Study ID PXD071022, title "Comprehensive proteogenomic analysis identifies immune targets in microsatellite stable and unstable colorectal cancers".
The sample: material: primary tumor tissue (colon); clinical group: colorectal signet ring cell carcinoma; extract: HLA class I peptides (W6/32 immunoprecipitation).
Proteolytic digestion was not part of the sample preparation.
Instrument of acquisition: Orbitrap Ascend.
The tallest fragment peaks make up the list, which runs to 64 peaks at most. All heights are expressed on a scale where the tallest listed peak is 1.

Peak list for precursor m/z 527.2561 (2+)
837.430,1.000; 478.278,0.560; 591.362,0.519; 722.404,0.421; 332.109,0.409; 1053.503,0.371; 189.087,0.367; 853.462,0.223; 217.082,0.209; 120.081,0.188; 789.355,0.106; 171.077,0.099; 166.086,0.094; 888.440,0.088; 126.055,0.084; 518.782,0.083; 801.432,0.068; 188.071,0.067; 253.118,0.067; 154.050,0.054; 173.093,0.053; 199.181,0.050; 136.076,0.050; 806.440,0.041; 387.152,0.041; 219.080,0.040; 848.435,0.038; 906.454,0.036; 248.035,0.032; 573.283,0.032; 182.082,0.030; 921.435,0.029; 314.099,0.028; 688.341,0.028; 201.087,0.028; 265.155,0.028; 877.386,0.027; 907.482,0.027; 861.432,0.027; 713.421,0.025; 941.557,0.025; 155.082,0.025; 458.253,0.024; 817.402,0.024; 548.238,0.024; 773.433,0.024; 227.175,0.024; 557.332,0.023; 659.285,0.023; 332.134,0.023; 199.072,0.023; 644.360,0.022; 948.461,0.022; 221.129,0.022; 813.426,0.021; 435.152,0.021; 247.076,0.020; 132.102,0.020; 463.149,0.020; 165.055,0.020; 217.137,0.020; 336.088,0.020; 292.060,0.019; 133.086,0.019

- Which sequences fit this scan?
  SEDMLGRVF - 0.99

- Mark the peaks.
  y1 (166.09); y2 (265.16); y4 (478.28); y5 (591.36); y6 (722.40); y7 (837.43); b2 (217.08); b3 (332.11); b4 (463.15); b7 (789.36); y8-H2O (948.46); b2-H2O (199.07); b3-H2O (314.10); a2 (189.09); a4 (435.15); p (1053.50); internal DM-CO (219.08); internal DM (247.08); internal MLGR (458.25); immonium F (120.08)

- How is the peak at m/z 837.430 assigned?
  The peak at m/z 837.430 is assigned to y7, which represents the last 7 residues (DMLGRVF), charge 1+.

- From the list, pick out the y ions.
  y1, y2, y4, y5, y6 and y7.

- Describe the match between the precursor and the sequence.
  The calculated m/z comes out at 527.2553, for an error of +1.5 ppm.